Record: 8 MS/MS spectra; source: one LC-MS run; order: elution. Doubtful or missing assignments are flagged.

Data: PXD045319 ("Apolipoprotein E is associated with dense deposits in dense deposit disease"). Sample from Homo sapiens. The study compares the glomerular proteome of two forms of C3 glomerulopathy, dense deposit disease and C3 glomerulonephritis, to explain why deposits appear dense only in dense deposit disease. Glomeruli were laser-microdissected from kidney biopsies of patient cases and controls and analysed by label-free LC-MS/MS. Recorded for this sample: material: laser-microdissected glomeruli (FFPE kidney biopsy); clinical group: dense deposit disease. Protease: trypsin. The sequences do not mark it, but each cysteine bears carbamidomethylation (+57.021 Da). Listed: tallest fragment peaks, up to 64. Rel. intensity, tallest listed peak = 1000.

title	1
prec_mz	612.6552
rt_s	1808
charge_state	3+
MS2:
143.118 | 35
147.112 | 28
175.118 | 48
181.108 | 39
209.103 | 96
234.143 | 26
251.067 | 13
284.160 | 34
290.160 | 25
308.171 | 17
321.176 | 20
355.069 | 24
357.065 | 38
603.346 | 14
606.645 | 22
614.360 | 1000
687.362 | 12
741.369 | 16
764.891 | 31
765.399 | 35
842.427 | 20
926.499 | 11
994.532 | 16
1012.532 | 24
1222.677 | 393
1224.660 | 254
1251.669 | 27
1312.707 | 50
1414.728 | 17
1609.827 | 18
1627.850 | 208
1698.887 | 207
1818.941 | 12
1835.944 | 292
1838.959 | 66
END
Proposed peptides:
- HAVSEGTK[+42.0106]AVTKYTSSK 0.50
- HAVSEGTKAVTK[+42.0106]YTSSK 0.35
Too few site-determining ions to place the modification firmly.
Explained peaks (first sequence):
mz,ion
1835.94,precursor
1627.85,y15
1698.89,y16
209.10,b2
1312.71,y12
181.11,a2
765.40,y14++ isotope
143.12,imm(K(ac))
764.89,y14++
147.11,y1
1251.67,b12
234.14,y2
290.16,b3-H2O
606.65,precursor-H2O+++
321.18,y3
1609.83,y15-H2O
308.17,b3
1414.73,b13

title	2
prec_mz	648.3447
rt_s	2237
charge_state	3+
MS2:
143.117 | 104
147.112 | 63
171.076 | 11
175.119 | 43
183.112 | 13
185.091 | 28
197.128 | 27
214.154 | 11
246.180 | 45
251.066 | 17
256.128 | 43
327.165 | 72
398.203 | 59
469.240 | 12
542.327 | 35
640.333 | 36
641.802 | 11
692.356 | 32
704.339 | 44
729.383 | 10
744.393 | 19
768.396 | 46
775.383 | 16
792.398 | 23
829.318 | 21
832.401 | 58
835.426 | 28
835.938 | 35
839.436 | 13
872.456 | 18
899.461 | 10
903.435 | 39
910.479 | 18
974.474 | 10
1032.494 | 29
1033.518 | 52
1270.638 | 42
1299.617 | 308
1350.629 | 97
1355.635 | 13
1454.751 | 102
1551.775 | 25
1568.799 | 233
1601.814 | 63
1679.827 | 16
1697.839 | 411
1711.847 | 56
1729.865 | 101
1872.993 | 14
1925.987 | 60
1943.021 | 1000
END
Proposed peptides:
- AK[+14.0157]QTLENERGELANEVK 0.80
Explained peaks:
mz,ion
1943.02,precursor
1697.84,b15
1568.80,b14
1454.75,b13
1729.87,y15
1601.81,y14
147.11,y1
1711.85,y15-H2O
246.18,y2
1270.64,b11
692.36,b12++
197.13,b2-NH3
1551.78,b14-NH3
792.40,y14-H2O++
1679.83,b15-H2O
214.15,b2

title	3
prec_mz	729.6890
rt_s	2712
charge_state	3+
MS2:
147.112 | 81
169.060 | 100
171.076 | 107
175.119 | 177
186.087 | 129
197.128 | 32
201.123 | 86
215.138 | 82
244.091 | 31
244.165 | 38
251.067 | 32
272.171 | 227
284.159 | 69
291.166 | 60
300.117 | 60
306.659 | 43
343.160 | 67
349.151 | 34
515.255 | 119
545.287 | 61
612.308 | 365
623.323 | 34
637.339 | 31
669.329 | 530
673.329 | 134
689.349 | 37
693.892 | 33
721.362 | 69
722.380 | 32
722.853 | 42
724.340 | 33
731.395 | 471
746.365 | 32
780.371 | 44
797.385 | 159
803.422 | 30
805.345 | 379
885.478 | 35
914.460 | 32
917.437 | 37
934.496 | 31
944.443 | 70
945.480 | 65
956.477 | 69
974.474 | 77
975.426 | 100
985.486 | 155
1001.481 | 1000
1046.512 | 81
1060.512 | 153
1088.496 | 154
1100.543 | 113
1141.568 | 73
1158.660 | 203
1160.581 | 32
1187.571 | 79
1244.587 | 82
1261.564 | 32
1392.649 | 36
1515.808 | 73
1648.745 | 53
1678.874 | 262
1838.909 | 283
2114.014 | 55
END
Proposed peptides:
- GQYCYELDEK[+14.0157]AVRPGYPK 0.65
- GQYCYELDE[+14.0157]KAVRPGYPK 0.15
- GQYCYELDEKAVR[+14.0157]PGYPK 0.05
Too few site-determining ions to place the modification firmly.
Explained peaks (first sequence):
mz,ion
1001.48,y16++
1838.91,y15
1678.87,y14
1158.66,y10
186.09,b2
169.06,b2-NH3
147.11,y1
1515.81,y13
244.17,y2
349.15,b3
693.89,y12++
637.34,y11++

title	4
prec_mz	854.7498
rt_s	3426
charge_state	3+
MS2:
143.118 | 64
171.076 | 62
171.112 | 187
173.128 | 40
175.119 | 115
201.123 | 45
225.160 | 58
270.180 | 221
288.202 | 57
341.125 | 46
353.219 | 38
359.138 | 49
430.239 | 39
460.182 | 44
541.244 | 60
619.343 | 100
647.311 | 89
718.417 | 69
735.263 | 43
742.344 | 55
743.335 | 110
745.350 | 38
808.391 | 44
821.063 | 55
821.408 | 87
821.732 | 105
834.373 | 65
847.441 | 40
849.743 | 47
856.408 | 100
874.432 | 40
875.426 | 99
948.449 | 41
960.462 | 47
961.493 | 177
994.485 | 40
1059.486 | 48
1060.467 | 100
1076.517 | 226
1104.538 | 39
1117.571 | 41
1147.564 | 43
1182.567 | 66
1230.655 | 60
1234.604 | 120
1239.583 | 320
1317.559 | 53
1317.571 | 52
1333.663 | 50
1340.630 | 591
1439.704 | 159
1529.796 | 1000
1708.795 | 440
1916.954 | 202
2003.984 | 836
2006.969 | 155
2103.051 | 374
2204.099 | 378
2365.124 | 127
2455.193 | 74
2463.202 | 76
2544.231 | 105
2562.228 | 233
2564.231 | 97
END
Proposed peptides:
- TPCTVSCNIPVVSGK[+14.0157]ECEEIIR 0.85
Explained peaks:
mz,ion
1529.80,y13
2003.98,y17
2204.10,y19
2103.05,y18
2562.23,precursor
1916.95,y16
171.11,a2
1234.60,y10
175.12,y1
1182.57,y20++
541.24,b5-H2O
288.20,y2
821.06,y21+++
1333.66,y11
359.14,b3
341.13,b3-H2O
201.12,int(TV)
460.18,b4
1147.56,y9
948.45,y7
173.13,int(TV-CO)

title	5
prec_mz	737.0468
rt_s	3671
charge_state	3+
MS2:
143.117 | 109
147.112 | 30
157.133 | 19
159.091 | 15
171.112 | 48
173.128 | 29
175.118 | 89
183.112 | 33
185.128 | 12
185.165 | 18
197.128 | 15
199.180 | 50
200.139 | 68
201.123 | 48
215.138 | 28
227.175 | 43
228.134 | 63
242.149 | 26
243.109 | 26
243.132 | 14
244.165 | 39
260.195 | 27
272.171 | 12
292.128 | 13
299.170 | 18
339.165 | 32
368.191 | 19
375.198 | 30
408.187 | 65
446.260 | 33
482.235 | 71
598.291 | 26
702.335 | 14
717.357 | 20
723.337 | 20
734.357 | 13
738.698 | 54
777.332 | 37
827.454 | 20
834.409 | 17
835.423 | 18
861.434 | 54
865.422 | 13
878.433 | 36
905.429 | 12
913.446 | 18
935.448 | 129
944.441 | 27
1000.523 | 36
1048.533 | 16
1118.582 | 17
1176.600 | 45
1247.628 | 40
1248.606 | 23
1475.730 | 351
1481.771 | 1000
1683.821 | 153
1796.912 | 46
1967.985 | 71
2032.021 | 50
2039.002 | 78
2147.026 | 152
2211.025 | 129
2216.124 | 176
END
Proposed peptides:
- AVAGNISDPGLQK[+14.0157]SFLDSGYR 0.35
Explained peaks:
mz,ion
1481.77,y13
1683.82,y15
143.12,a2
175.12,y1
2039.00,y19
482.24,y4
1967.99,y18
200.14,int(NI-CO)
228.13,int(NI)
171.11,b2
201.12,int(IS)
1796.91,y16
183.11,int(IS-H2O)
173.13,int(IS-CO)
944.44,y8
242.15,b3
243.11,int(AGN)
299.17,b4

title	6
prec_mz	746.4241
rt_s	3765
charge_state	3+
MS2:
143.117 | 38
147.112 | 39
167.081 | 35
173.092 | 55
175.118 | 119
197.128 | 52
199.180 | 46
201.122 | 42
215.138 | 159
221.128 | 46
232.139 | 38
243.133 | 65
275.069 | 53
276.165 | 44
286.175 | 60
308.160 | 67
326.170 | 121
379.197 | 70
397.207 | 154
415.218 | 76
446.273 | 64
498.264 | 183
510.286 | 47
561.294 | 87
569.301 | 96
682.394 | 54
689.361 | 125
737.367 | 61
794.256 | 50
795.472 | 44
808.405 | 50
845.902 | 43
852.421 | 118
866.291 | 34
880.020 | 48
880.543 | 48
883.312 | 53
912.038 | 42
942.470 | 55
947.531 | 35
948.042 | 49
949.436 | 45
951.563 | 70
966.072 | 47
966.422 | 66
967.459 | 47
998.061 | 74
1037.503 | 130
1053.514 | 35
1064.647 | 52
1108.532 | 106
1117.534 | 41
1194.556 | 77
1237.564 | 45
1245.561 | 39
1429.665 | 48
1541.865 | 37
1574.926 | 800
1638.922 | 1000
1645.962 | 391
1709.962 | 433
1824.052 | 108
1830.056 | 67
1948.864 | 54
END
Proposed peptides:
- EITALAPSTM[+15.9949]K[+42.0106]IKIIAPPER 0.55
- EITALAPSTM[+15.9949]KIK[+42.0106]IIAPPER 0.25
Too few site-determining ions to place the modification firmly.
Explained peaks (first sequence):
mz,ion
1638.92,y14
1574.93,y14-CH4SO
1709.96,y15
1645.96,y15-CH4SO
498.26,y4
215.14,a2
397.21,b4-H2O
326.17,b3-H2O
175.12,y1
569.30,y5
415.22,b4
998.06,y18++
243.13,b2
286.18,int(ITA)
173.09,int(TA)
682.39,y6
880.02,y16-CH4SO++
966.07,y18-CH4SO++
510.29,b5-H2O
795.47,y7
912.04,y16++
143.12,imm(K(ac))
1541.87,y13
947.53,y17++

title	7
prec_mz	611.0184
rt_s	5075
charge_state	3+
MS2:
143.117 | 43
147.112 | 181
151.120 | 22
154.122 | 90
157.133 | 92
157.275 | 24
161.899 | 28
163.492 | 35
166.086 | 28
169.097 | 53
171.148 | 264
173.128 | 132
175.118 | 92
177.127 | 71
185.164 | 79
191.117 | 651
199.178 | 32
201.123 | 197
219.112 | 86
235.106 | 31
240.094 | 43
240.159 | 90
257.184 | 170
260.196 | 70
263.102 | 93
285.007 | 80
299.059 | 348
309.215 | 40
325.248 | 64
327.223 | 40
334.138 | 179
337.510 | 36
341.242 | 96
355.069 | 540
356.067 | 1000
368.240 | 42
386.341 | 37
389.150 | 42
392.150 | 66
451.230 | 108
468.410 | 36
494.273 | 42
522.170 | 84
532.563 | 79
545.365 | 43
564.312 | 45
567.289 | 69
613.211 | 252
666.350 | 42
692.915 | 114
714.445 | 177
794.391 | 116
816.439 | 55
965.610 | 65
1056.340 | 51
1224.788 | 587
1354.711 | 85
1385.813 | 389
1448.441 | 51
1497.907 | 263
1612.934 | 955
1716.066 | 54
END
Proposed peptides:
- AFDICPLVK[+14.0157]IDTALIK 0.30
Explained peaks:
mz,ion
1612.93,y14
191.12,a2
1224.79,y11
1497.91,y13
147.11,y1
334.14,b3
692.92,y12++
219.11,b2
260.20,y2
545.37,y5
389.15,int(DIC)

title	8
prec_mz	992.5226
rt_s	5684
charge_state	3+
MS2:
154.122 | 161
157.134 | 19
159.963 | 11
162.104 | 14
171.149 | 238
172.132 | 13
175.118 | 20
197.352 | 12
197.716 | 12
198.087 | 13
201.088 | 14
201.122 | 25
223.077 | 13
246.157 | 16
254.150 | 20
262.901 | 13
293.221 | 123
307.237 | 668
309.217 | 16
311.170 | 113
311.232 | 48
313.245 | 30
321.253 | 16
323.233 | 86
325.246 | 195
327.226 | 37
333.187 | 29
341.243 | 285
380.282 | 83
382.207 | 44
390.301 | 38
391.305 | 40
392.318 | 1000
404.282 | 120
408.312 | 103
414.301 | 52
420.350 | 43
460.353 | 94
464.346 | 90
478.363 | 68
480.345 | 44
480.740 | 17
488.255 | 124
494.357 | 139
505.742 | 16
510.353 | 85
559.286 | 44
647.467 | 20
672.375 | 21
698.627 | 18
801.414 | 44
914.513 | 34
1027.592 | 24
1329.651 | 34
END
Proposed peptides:
- [+26.0157]-VGAGAPVYM[+15.9949]AAVLEYLTAEILELAGNAAR 0.30
- [+26.0157]-VGAGAP[+15.9949]VYMAAVLEYLTAEILELAGNAAR 0.10
Too few site-determining ions to place the modification firmly.
Explained peaks (first sequence):
mz,ion
488.26,y5
311.17,b4
801.41,y8
559.29,y6
382.21,b5
914.51,y9
1027.59,y10
672.38,y7
254.15,b3
175.12,y1
246.16,y2